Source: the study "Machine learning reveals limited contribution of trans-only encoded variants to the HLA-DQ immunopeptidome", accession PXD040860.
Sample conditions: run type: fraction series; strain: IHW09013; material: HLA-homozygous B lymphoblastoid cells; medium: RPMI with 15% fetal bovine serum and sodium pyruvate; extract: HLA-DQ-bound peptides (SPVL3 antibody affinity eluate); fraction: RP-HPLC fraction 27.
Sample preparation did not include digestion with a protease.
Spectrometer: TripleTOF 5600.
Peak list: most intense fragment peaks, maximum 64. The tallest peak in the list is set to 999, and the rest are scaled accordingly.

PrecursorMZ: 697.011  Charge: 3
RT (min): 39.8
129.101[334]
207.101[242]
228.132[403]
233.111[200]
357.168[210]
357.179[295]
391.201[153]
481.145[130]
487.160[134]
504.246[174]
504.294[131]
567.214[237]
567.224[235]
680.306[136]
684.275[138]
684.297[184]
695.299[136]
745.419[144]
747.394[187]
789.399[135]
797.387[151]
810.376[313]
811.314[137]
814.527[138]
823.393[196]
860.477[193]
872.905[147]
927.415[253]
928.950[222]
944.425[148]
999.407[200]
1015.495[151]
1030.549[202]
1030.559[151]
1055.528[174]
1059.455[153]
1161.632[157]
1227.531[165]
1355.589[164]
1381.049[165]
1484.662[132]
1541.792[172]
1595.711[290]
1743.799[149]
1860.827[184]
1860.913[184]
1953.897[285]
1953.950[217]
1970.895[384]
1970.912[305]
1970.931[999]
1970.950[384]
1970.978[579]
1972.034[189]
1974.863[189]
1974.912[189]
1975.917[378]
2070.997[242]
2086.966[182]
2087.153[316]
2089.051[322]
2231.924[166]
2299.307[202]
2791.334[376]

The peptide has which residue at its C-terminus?
Valine (V).

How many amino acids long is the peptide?
The peptide has 18 residues.

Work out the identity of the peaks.
y2 233.111
y6 684.297
y7 797.387
y9 1059.455
y14^2 810.376
y17 1975.917
b2 228.132
b3 357.179
b6 745.419
b7 860.477
b9 1030.559
b10 1161.632
b16^2 928.950
b17-H2O 1953.897
FKD internal 391.201
NEIF internal 504.246

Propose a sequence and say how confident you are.
INEIFKDLGMMIHEQGDV
Estimated confidence: almost certain, 99%

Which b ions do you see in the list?
b2, b3, b6, b7, b9, b10 and b16.

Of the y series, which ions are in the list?
y2, y6, y7, y9, y14 and y17.